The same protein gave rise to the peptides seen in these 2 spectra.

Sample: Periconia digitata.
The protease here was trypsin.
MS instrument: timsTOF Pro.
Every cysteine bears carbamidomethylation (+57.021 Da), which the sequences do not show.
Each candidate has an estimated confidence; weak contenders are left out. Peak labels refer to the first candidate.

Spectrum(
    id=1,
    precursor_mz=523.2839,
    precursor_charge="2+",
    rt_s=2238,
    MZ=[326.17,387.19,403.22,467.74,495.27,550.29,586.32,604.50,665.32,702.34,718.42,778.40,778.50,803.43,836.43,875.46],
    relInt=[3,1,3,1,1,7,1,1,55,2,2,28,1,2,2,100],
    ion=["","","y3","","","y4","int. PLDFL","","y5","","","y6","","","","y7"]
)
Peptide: GLPLDFLDR [99%]

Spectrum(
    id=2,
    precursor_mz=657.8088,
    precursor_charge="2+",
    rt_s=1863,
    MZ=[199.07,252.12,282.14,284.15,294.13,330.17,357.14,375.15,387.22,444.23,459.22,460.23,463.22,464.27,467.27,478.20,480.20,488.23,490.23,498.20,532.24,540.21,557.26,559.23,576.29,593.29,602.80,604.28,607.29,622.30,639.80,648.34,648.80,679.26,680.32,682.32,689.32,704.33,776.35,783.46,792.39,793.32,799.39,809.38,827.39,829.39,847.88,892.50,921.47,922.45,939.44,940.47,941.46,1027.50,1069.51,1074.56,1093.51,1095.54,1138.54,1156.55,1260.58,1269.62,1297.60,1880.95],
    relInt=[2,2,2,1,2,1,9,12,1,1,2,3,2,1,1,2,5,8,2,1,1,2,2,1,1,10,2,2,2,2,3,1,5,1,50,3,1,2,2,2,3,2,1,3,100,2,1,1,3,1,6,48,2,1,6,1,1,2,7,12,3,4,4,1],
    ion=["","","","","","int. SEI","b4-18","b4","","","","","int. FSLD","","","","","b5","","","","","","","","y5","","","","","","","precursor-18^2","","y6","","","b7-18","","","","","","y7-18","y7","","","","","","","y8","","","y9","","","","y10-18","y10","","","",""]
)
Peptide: ASSEIFSLDMSK [99%]

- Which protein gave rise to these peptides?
  RuvB-like helicase (PDIGIT_LOCUS6765, A0A9W4UEV0).

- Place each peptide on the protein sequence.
  ASSEIFSLDMSK (103-114), GLPLDFLDR (343-351).

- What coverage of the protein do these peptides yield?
  21 of 469 amino acid residues (4%).